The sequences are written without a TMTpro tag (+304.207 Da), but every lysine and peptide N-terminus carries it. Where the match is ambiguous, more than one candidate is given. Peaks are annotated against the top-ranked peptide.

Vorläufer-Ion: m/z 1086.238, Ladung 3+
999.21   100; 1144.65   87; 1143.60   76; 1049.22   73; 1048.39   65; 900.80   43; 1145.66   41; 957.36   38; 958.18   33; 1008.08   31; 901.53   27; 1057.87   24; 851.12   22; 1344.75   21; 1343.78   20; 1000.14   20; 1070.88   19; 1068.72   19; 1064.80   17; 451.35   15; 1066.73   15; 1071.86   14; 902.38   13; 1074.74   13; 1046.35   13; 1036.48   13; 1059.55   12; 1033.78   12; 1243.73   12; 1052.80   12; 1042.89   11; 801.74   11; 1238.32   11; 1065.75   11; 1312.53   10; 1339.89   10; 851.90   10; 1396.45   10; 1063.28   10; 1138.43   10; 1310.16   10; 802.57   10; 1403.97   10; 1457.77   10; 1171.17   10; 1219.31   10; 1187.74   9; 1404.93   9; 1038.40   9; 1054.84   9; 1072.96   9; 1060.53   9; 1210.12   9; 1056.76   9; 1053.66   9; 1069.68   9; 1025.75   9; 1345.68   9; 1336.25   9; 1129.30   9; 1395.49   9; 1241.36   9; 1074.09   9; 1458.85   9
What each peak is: 451.35 y1 +K | 1143.60 y7 | 1343.78 y9 +TV | 1036.48 y16^2 | 900.80 b15^2 | 957.36 b16^2 +I | 1008.08 b17^2 +T | 1057.87 b18^2 +V | 999.21 b17-H2O^2 | 1344.75 a11
Likeliest peptide: ETAHSVLGSDAN[Deamidated]DVVITVPFDFGEK
Assignment confidence: toss-up
Close rivals: ETAHSVLGSDANDVVITVPFDFGEK isolated at M+1 (long shot)
Precursor neutral mass: 3255.692 Da

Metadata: The sample was obtained from Homo sapiens. HEK293T cells were subjected to Torin1 treatment or withdrawal of single amino acids, and newly synthesized proteins were labelled with azidohomoalanine, enriched on streptavidin and quantified by TMTpro 16plex. Protease: trypsin. The peptide ions were fragmented by CID; the mass spectrometer was Orbitrap Fusion Lumos. Expect fragment mass errors of up to 0.5 m/z.